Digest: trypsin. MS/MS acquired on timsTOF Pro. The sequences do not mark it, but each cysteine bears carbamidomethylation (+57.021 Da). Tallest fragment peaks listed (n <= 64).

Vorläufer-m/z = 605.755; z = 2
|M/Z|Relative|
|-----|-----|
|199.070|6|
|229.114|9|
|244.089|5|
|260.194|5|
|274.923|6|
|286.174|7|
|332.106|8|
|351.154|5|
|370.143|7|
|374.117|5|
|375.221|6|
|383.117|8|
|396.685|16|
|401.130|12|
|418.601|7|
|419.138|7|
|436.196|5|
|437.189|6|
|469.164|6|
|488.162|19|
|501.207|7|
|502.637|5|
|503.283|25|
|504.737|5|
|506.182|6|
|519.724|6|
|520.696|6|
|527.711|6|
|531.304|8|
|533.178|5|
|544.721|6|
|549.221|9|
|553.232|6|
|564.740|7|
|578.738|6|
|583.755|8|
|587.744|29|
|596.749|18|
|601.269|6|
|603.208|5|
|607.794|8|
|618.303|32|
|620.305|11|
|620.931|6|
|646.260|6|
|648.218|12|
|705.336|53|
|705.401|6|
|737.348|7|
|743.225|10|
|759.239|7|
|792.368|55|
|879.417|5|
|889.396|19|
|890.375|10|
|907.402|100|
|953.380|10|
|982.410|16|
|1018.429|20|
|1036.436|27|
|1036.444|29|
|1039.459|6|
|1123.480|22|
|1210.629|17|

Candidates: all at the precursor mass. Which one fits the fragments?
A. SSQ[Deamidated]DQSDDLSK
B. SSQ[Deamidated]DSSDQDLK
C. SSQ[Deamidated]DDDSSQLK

Candidate B. Matched b and y ions per candidate: 6 for A, 12 for B and 7 for C.

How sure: very high, 99%
Fragment matches: y_2 at 260.19 | y_3 at 375.22 | y_4 at 503.28 | y_5 at 618.30 | y_6 at 705.34 | y_7 at 792.37 | y_7(2+) at 396.69 | y_8 at 907.40 | y_9 at 1036.44 | y_10 at 1123.48 | b_4 at 419.14 | b_5 at 506.18 | y_5-17 at 601.27 | y_8-18 at 889.40 | y_8-17 at 890.38 | y_9-18 at 1018.43 | y_10-18(2+) at 553.23 | b_4-18 at 401.13 | b_5-18 at 488.16 | precursor-18(2+) at 596.75 | int. DQ at 244.09 | int. SQ[Deamidated]D at 332.11